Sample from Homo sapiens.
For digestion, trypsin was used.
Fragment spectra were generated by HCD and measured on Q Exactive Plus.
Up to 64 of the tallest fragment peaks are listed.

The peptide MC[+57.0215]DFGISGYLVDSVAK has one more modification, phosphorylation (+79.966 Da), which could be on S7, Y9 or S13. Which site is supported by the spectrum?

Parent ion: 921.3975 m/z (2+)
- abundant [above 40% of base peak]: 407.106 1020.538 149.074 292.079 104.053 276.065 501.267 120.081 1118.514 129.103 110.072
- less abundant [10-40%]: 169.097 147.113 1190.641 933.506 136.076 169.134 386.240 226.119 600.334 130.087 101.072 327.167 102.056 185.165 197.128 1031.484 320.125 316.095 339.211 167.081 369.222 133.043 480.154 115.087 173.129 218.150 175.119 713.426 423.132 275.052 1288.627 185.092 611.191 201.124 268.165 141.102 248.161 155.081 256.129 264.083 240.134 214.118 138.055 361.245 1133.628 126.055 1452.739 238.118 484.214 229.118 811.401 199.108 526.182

It sits on S13: MC[+57.0215]DFGISGYLVDS[+79.9663]VAK. The modification must be on S13, not on Y9, to fit y4 at 484.214 and y7 at 811.401. What is seen for y4 at 484.214, y7 at 811.401 and y9 at 1031.484 fits S13 and does not fit S7.

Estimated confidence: firm
Matched peaks: 104.053 immonium M | 120.081 immonium F | 129.103 y1-H2O | 130.087 y1-NH3 | 133.043 immonium C(cam) | 136.076 immonium Y | 147.113 y1 | 201.124 y2-NH3 | 218.150 y2 | 264.083 a2 | 276.065 int C[+57.0215]D | 292.079 b2 | 320.125 int DFG | 386.240 y4-H3PO4 | 407.106 b3 | 423.132 int C[+57.0215]DF | 480.154 int C[+57.0215]DFG | 484.214 y4 | 501.267 y5-H3PO4 | 600.334 y6-H3PO4 | 611.191 b5 | 713.426 y7-H3PO4 | 811.401 y7 | 933.506 y9-H3PO4 | 1020.538 y10-H3PO4 | 1031.484 y9 | 1118.514 y10 | 1133.628 y11-H3PO4 | 1190.641 y12-H3PO4 | 1288.627 y12 | 1452.739 y14-H3PO4